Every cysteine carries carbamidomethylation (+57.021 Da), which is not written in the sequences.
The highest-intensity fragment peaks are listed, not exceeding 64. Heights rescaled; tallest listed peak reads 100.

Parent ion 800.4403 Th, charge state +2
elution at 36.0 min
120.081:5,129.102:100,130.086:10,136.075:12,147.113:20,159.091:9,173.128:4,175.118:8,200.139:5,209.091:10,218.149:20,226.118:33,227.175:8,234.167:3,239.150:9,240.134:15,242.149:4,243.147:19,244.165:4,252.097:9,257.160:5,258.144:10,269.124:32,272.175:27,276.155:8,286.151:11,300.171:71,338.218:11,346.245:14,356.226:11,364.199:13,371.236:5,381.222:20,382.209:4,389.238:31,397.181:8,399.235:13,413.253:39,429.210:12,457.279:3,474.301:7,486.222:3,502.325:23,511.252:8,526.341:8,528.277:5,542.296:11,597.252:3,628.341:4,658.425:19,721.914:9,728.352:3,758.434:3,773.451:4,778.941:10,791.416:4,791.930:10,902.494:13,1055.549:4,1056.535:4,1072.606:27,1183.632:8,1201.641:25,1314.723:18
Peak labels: 147.113 [y1], 218.149 [y2], 346.245 [y3], 474.301 [y4], 658.425 [y6], 773.451 [y7], 902.494 [y8], 1072.606 [y10], 1201.641 [y11], 1314.723 [y12], 721.914 [y13 2+], 286.151 [b2], 399.235 [b3], 528.277 [b4], 129.102 [y1-H2O], 130.086 [y1-NH3], 200.139 [y2-H2O], 457.279 [y4-NH3], 1183.632 [y11-H2O], 269.124 [b2-NH3], 381.222 [b3-H2O], 382.209 [b3-NH3], 511.252 [b4-NH3], 371.236 [a3], 791.930 [precursor-NH3 2+]
Call: [Carbamyl]-NKLEGLEDALQKAK, 99%
Precursor error: +2.0 ppm
Bond coverage: 11 of 13
Observed mass: 1598.866 Da
Order not shown by the fragments: G5-L6, A9-L10

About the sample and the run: Sample origin: Homo sapiens. Sample conditions: material: lung tissue; clinical group: lung squamous cell carcinoma tumor; method: label-free LC-MS/MS, Q Exactive, basic reversed-phase fractionation; fraction: bRPLC fraction 03. The enzyme used for digestion was trypsin. Fragmented by HCD.